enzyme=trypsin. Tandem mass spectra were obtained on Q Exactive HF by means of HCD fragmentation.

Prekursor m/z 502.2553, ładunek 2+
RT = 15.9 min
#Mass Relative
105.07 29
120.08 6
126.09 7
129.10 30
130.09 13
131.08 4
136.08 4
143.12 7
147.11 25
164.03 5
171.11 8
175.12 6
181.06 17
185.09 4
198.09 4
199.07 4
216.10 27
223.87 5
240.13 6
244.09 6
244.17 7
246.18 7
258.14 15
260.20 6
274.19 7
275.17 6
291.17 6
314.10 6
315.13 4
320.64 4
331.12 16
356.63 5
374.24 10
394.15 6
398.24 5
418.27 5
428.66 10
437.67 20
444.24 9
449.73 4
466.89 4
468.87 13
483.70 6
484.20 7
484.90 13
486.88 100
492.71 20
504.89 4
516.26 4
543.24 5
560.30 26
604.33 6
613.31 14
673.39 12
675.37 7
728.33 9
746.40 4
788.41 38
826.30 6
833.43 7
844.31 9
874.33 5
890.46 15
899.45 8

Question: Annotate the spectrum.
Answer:
147.11  y1+
246.18  y2+
374.24  y4+
560.30  y6+
673.39  y7+
788.41  y8+
216.10  b2+
331.12  b3+
129.10  y1-H2O+
130.09  y1-NH3+
899.45  y9-NH3+
449.73  y9-H2O++
198.09  b2-H2O+
199.07  b2-NH3+
314.10  b3-NH3+
244.09  GEG internal
315.13  GEGA internal

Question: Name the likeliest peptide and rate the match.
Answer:
1) SQDIGEGAVK (prob. 0.99)

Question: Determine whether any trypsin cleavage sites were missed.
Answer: No missed sites.

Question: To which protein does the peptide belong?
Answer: Protein kinase domain-containing protein (AXX17_At5g16450, A0A178UAA2, Arabidopsis thaliana), residues 148 to 157; number of other genes with the same peptide: 3.